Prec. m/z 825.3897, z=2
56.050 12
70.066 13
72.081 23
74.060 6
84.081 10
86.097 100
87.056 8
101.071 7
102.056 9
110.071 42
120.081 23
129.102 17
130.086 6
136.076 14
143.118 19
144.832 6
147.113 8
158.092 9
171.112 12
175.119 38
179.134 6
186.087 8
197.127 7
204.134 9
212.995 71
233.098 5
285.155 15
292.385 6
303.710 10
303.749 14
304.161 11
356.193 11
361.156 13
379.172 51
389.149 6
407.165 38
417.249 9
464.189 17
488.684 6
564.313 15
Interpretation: [-17.0265]-QGTHGTNFM[+15.9949]IFLER [90%]
Monoisotopic mass: 1648.7668 Da | Bonds covered: 6 of 13 | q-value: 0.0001 | Source protein: Small ribosomal subunit protein uS4 (rpsD, A0A3F3HEL2) | Residues: 80-93 | Organism: Fructobacillus tropaeoli | Observed mass: 1648.765 Da
Identified fragments:
86.097 → immonium L/I
379.172 → a4
110.071 → immonium H
175.119 → y1
407.165 → b4
120.081 → immonium F
464.189 → b5
564.313 → y4
304.161 → y2
102.056 → immonium E
417.249 → y3
158.092 → y1-NH3
87.056 → immonium N
101.071 → immonium Q
74.060 → immonium T

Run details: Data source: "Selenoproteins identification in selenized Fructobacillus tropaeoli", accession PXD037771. The sample was sourced from Fructobacillus tropaeoli. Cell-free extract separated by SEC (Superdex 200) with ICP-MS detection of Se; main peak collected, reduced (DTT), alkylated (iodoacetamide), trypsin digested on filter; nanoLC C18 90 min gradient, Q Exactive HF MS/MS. The proteins were cleaved with trypsin. Run on Q Exactive HF, fragmented with HCD.